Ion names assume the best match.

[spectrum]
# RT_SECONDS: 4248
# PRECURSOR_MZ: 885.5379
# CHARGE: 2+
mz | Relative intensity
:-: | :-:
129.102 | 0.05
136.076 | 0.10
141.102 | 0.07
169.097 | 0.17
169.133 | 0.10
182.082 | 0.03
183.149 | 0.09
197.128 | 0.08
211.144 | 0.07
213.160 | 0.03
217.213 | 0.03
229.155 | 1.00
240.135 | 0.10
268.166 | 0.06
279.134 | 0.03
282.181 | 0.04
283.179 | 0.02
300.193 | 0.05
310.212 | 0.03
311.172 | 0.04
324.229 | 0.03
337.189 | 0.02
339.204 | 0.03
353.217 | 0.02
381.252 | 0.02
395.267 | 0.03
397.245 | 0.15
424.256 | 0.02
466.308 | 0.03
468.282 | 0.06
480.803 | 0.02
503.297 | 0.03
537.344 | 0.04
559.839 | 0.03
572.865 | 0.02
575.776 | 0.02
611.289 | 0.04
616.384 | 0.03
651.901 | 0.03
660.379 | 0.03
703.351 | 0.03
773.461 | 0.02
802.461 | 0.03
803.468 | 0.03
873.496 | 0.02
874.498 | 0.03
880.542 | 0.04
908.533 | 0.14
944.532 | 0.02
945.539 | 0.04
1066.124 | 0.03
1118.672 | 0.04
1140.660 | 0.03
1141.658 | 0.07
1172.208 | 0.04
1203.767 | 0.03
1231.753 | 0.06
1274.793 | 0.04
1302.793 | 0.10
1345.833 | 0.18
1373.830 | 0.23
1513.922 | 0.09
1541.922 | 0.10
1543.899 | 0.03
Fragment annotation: internal AP-CO at 141.102; internal AP at 169.097; internal PV-CO at 169.133; internal PV at 197.128; y2-H2O at 211.144; internal VL at 213.160; y2 at 229.155; internal AAP at 240.135; internal APV at 268.166; y3-H2O at 282.181; y3 at 300.193; internal PVL at 310.212; internal AAPA at 311.172; internal PLL at 324.229; b4-H2O at 337.189; internal AAPL at 353.217; internal APVL at 381.252; internal APLL at 395.267; y4 at 397.245; b5 at 468.282; b11 2+ at 503.297; b12 2+ at 559.839; b13 2+ at 616.384; b14 2+ at 651.901; a10 at 880.542; b10 at 908.533; b12 at 1118.672; a13 at 1203.767; b13 at 1231.753; a14 at 1274.793; b14 at 1302.793; a15 at 1345.833; b15 at 1373.830; a17 at 1513.922; b17 at 1541.922
Top hit: SAPVLAARAAPLLAAPAPI (very strong)
Mass error: +2.8 ppm
Cleavages seen: 9 of 18
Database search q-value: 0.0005
Residues whose order the peaks leave open: S1-L5, A6-A10, P18-I19

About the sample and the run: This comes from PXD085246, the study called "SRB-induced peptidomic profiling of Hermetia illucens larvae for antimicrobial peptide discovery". The sample originates from Hermetia illucens. Sample conditions: material: whole larvae; time: fifth-instar larvae, 24 h after challenge; treatment: untreated control; extract: 8 M urea lysate, ultrafiltration filtrate (peptides). These peptides were analyzed without prior protease digestion. Fragmentation was carried out by HCD, with Q Exactive HF-X as the instrument.